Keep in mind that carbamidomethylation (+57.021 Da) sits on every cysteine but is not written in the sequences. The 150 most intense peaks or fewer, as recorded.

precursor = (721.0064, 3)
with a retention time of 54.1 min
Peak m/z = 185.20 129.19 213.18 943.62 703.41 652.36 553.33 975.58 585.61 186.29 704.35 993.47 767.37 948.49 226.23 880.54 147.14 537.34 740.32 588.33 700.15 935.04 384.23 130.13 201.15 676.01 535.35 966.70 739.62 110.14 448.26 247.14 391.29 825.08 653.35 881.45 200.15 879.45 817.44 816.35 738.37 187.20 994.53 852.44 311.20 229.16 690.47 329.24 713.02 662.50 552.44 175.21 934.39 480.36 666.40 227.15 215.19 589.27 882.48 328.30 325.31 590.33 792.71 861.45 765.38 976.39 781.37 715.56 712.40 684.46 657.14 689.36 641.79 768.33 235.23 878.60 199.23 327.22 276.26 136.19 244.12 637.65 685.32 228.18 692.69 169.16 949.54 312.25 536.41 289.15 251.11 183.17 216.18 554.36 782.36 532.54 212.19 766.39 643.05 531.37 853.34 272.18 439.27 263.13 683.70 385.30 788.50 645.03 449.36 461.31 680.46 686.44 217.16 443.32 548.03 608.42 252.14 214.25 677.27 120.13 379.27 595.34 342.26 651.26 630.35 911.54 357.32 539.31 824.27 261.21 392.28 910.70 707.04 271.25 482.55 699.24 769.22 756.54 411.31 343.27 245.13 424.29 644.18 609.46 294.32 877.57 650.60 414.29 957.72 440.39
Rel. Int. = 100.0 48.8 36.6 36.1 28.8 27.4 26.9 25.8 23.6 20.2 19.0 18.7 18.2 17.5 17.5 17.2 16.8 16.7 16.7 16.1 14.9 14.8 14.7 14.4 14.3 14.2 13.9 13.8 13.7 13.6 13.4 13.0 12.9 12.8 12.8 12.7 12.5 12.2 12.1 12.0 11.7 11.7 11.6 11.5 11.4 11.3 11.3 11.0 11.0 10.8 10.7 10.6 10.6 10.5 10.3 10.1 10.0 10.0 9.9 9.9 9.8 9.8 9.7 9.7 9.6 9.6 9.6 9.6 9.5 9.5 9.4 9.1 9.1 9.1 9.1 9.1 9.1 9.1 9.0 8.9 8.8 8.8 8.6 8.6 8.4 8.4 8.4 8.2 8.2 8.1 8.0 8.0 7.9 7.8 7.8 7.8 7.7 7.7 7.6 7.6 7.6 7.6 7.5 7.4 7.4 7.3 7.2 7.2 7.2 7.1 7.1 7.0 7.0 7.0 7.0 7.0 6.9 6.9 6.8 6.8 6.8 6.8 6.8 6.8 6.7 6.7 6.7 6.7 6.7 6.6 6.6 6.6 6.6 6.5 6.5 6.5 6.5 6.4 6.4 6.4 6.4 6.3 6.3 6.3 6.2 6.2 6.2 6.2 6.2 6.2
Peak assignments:
y1 +K 147.14
y2 +M(ox) 294.32
y3 +P 391.29
y4 +G 448.26
y5 +F 595.34
y6 +G 652.36
y7 +D 767.37
y8 +I 880.54
b2 +LV 213.18
b3 +E 342.26
b6 +GDH 651.26
b7 +N 765.38
b9 +ID 993.47
y1-H2O 129.19
b8-NH3 861.45
a2 185.20
imm H 110.14
imm F 120.13
y6 iso1 653.35
y7 iso1 768.33
b9 iso1 994.53
Best match: LVEGDHNIDCKIDGFGPM(ox)K
Confidence in the match: very strong
PTMs: oxidation on M18
Formula: C92H145N25O31S2
Calculated mass: 2159.9980 Da
Error: -0.3 ppm
Matched intensity: 24%
Bond coverage: 13 of 18
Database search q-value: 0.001
Measured neutral mass: 2159.997 Da

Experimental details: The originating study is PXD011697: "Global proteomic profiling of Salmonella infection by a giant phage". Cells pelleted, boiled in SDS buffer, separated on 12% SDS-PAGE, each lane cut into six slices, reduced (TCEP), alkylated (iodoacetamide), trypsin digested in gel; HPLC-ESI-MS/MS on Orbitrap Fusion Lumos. Digestion enzyme: trypsin. Data were collected on Orbitrap Fusion Lumos. Fragment masses are of low resolution, good to about 0.5 m/z.